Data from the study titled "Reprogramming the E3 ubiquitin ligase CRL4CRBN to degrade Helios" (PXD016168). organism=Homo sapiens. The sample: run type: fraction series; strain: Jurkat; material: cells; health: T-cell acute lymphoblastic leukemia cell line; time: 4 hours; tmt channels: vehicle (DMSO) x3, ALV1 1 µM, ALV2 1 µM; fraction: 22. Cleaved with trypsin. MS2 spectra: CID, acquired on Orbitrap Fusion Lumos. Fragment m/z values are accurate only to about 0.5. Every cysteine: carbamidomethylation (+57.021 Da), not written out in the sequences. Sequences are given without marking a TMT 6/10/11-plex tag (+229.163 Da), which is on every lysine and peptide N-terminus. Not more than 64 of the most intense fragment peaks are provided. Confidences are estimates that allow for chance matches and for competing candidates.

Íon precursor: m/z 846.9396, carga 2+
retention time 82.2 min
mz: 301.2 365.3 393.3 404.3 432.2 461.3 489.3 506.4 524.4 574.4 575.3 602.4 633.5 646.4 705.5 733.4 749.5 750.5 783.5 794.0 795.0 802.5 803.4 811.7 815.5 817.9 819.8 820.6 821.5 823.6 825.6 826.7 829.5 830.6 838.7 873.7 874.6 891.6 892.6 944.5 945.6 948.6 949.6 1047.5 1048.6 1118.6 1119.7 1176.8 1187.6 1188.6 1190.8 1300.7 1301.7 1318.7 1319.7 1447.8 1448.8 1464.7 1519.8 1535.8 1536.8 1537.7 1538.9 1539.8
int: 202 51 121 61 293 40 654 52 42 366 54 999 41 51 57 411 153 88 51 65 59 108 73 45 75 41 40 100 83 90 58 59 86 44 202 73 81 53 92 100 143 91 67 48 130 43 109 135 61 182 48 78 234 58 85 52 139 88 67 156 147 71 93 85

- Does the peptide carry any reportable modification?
  Modifications to report: none.

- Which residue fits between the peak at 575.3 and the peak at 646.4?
  The match is alanine (A): gap 71.1, residue mass 71.0.

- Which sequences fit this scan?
  1. YLNEAAGVAAEEAR | firm, 99%

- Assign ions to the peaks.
  575.3 is y5, 646.4 is y6, 944.5 is y10, 1187.6 is y12, 393.3 is b1, 506.4 is b2, 749.5 is b4, 820.6 is b5, 891.6 is b6, 948.6 is b7, 1047.5 is b8, 1118.6 is b9, 1318.7 is b11, 1447.8 is b12, 489.3 is b2-NH3, 602.4 is b3-H2O, 874.6 is b6-NH3, 1301.7 is b11-NH3, 365.3 is a1, 802.5 is y8 or b5-H2O, 750.5 is b4 M+1, 949.6 is b7 M+1

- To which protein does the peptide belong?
  5'-3' exoribonuclease 1 (XRN1, Q8IZH2), residues 369 to 382.

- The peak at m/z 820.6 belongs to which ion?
  The signal at m/z 820.6 is annotated b5: the first 5 residues (YLNEA), charge 1+.